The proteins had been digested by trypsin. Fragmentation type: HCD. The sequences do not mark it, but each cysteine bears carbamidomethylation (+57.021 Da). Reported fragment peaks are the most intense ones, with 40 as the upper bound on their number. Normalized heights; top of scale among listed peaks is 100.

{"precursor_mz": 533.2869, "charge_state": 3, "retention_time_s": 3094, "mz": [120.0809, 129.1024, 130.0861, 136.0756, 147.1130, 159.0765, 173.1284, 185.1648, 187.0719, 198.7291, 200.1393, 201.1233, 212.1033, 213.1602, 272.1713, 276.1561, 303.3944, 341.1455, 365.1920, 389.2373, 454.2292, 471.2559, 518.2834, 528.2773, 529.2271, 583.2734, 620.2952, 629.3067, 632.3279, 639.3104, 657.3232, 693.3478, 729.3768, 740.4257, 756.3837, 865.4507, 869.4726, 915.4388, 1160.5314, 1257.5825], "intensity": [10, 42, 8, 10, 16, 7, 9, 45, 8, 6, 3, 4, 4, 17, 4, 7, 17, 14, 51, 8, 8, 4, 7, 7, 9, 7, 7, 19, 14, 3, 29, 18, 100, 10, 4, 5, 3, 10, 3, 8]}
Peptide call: IVKPSGTGEPNELEK - almost certain, 99%
Modifications: none | Share of listed intensity explained: 80% | Cleavages seen: 11 of 14 | Neutral mass: 1596.839 Da | Order not shown by the fragments: I1-V2, S5-T7
Peak annotations:
  729.38 y6
  365.19 y6^2
  185.16 a2
  129.10 y1-H2O
  629.31 y12^2
  693.35 y13^2
  213.16 b2
  147.11 y1
  341.15 internal EPN
  632.33 y5
  915.44 y8
  740.43 b8
  529.23 internal PSGTGE
  130.09 y1-NH3
  389.24 y3
  454.23 internal PNEL
  187.07 internal GE
  1257.58 y12
  583.27 internal PNELE
  276.16 y2
  620.30 y12-H2O^2
  518.28 y4
  159.08 internal GT
  212.10 internal PN
  869.47 b9
  1160.53 y11